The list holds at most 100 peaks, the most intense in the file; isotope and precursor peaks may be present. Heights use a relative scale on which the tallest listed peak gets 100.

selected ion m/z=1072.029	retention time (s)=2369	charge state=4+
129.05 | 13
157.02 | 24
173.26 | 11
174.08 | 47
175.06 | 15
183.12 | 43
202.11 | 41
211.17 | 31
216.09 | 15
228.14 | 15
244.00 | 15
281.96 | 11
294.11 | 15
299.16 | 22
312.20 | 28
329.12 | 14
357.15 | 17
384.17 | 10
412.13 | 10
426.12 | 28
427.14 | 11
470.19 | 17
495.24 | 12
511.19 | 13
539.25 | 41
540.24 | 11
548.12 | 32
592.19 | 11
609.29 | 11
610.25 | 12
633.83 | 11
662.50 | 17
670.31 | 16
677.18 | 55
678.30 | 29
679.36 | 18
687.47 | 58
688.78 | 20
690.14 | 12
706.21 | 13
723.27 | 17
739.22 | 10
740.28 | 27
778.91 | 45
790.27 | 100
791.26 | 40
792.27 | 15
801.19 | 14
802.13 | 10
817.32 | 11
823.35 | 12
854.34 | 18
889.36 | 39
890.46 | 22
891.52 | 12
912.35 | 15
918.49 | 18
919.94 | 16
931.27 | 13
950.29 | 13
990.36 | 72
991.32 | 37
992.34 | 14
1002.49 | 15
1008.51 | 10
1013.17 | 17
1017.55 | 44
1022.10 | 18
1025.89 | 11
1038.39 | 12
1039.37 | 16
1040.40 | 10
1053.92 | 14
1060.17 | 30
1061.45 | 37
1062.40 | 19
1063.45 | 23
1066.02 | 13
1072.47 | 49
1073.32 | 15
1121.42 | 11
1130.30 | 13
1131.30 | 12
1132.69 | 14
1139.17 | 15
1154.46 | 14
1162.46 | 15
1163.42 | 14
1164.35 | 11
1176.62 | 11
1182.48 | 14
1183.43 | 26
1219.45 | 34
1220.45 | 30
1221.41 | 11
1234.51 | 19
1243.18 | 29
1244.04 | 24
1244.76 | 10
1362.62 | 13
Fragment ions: y4 548.12 | y5 677.18 | y6 790.27 | y7 889.36 | y8 990.36 | y9 1061.45 | y10 1162.46 | y11 1219.45 | y18(2+) 1008.51 | y20(2+) 1130.30 | y22(2+) 1243.18 | b2 202.11 | b4 412.13 | b7 740.28 | y1-18 157.02 | b3-17 281.96 | a2 174.08 | b7-17 or b13(2+) 723.27 | b8-17 or y15(2+) 854.34 | y5+i 678.30 | y6+i 791.26 | y7+i 890.46 | y8+i 991.32 | y9+i 1062.40 | y10+i 1163.42 | y11+i 1220.45
ID: NSPLTNIMMSELNELLPEDKGHNFLDLGTATVLENQMR
Est. probability: 0.99
PTMs: none; Calculated monoisotopic mass: 4284.0865 Da; Matched intensity: 39%; Protein: Eukaryotic translation initiation factor 3 subunit H (eIF3h, Q9U9Q4); Protein positions: 188-225; Taxon: Drosophila melanogaster

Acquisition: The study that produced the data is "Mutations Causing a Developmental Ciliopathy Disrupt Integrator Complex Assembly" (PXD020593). Species in the dataset: Drosophila melanogaster and Homo sapiens. The sample: strain: S2. The protease here was trypsin. What were the spectra measured on? Orbitrap Fusion. Fragment masses are of low resolution, good to about 0.5 m/z.